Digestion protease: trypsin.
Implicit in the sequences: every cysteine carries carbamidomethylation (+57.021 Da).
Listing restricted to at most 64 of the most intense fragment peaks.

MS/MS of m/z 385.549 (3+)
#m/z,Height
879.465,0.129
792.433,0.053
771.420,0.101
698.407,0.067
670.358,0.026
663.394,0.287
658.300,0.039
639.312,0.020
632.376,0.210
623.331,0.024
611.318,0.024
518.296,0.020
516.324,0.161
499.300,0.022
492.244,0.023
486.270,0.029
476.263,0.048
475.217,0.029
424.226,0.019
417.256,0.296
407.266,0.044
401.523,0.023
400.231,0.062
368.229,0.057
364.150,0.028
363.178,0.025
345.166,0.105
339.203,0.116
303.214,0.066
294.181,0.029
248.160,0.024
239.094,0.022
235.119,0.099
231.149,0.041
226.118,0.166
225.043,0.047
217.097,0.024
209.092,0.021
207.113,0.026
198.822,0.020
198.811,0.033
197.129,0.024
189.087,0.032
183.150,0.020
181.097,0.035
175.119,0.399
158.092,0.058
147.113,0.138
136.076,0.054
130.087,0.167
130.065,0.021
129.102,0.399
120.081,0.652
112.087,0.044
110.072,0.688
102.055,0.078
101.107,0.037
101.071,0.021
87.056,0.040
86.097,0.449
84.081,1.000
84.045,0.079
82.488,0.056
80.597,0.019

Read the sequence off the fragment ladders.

At charge 3+, a precursor m/z of 385.549 gives a neutral mass of 1153.625 Da.

y ladder as read from the C-terminus, with water plus a proton (19.018) as the base:
y1 175.119: +156.101 = R
y2 303.214: +128.095 = K
y3 417.256: +114.042 = N
y4 516.324: +99.068 = V
y5 663.394: +147.070 = F
y6 792.433: +129.039 = E
y7 879.465: +87.032 = S
Delta mass, final y ion to intact peptide (MH+): 275.17 = possibly F + K

b ions in order from the N-terminus, measured from a proton (1.007):
b 492.244: +491.237 = a gap (residues unknown)
b 639.312: +147.068 = F

Partial sequence: {275.17}SEFVNKR.

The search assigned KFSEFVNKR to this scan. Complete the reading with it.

The gap of 275.17 is KF, calculated 275.163.
Total: 1153.624 Da calculated, 1153.625 Da from the precursor.

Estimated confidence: 99%
Fragment matches:
  84.045 immonium E-H2O
  84.081 immonium K-NH3
  87.056 immonium N
  101.107 a1
  102.055 immonium E
  112.087 immonium R-NH3
  120.081 immonium F
  158.092 y1-NH3
  175.119 y1
  303.214 y2
  364.150 int. FSE
  400.231 y3-NH3
  417.256 y3
  475.217 b4-NH3
  492.244 b4
  499.300 y4-NH3
  516.324 y4
  611.318 a5
  639.312 b5
  663.394 y5
  792.433 y6
  879.465 y7